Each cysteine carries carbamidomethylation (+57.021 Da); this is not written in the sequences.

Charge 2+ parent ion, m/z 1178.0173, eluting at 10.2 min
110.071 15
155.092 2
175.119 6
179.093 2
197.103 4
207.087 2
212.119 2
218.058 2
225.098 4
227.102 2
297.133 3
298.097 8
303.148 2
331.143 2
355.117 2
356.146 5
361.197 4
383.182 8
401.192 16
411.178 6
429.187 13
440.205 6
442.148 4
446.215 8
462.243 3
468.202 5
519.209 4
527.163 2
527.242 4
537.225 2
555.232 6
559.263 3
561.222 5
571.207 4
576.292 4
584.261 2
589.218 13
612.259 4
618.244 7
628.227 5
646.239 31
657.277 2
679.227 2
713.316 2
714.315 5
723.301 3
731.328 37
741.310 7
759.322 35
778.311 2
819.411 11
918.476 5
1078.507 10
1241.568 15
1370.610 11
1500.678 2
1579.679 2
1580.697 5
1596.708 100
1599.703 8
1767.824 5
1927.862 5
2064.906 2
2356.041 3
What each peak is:
y1: 175.119
y2: 361.197
y3: 462.243
y4: 576.292
y7: 819.411
y8: 918.476
y9: 1078.507
y10: 1241.568
y11: 1370.610
y13: 1596.708
b4: 429.187
b5: 589.218
b6: 646.239
b7: 759.322
y4-17: 559.263
y13-17: 1579.679
b4-18: 411.178
b5-18: 571.207
b6-18: 628.227
b7-18: 741.310
a4: 401.192
a5: 561.222
a6: 618.244
a7: 731.328
SH-28 internal: 197.103
SH-18 internal: 207.087
CG internal: 218.058
SH internal: 225.098
PE internal: 227.102
HC internal: 298.097
CGI internal: 331.143
HCG internal: 355.117
PEE internal: 356.146
GSHC internal: 442.148
HCGI internal: 468.202
PEEY internal: 519.209
PEEYCV internal: 778.311
imm H: 110.071
Assignment: FGSHCGIPEEYCVSGVNTWR 0.99
Modified residues: only the fixed ones; Explained intensity: 81%; Bond coverage: 13 of 19; Residues whose order the peaks leave open: F1-H4, P8-E9, S14-V16

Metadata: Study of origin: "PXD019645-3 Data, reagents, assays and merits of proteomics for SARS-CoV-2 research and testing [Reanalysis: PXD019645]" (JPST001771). The sample: material: cells. Proteolytic enzyme: trypsin. Spectra were acquired on Orbitrap Fusion Lumos.